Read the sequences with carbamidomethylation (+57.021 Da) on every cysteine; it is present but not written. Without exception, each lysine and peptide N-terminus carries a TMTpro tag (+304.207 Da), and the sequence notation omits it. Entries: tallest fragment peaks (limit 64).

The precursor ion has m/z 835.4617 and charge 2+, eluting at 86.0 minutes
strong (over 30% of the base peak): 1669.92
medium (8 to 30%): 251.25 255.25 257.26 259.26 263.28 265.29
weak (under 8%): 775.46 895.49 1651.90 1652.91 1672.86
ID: LELDSNNEK [60%]
Peak labels: y5 = 895.49, b4 = 775.46, precursor = 1669.92

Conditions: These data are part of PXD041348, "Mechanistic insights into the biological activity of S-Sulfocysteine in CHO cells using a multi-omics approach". The specimen is from Cricetulus griseus. Sample details: run type: fraction series; strain: CHO-K1 GS; material: cells; extract: tryptic peptides, high pH reversed-phase fraction; fraction: fraction 2. Protease: trypsin. Mass spectrometer used: timsTOF Pro.